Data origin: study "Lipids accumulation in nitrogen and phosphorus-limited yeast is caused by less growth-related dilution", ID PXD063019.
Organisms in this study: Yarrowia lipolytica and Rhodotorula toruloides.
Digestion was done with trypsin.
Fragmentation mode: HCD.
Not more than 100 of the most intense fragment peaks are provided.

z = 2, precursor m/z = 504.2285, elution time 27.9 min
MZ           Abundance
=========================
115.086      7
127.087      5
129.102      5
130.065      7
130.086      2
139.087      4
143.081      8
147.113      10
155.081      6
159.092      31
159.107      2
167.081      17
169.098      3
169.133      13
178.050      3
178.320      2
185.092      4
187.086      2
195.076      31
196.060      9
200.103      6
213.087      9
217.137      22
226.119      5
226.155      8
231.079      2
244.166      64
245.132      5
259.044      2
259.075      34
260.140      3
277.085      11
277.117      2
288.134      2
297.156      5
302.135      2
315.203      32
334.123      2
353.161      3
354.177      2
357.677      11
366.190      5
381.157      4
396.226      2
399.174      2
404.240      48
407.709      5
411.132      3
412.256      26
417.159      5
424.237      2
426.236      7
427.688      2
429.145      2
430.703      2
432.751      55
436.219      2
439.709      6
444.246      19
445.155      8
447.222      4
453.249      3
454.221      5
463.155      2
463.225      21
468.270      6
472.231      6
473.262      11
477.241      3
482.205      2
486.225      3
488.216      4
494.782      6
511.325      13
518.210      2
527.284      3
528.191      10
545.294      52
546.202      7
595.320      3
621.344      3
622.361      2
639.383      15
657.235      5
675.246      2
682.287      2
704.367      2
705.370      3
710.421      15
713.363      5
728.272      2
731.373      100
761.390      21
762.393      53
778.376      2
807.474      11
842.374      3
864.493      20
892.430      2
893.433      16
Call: EM[Oxidation]WTEAPK (99%)
Modified residues: oxidation on M2 | Molecular formula: C44H66N10O15S | Error: -0.5 ppm | Explained intensity: 43% | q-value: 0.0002 | Organism: Rhodotorula toruloides | Stretches of unproven order: none
Peak assignments:
y_6: 731.373
y_2: 244.166
y_5: 545.294
b_2-H2O: 259.075
y_3: 315.203
immonium W: 159.092
y_4: 444.246
b_2: 277.085
y_6-NH3^2: 357.677
y_1: 147.113
b_2-CH4SO: 213.087
b_3-H2O: 445.155
y_2-H2O: 226.155
y_4-H2O: 426.236
b_4-H2O: 546.202
p-CH4SO^2: 472.231
y_7^2: 439.709
y_6^2: 366.190
y_6-H2O: 713.363
y_1-H2O: 129.102
y_7-CH4SO^2: 407.709
internal WTEA: 488.216
y_5-H2O: 527.284
internal TEA: 302.135
b_5-H2O: 675.246
y_1-NH3: 130.086
y_7-H2O^2: 430.703
Probable co-eluting peptide: IMGGGLSQSR (2+), giving b_2 245.132, y_4 477.241, y_7 704.367, y_8 761.390, y_9 892.430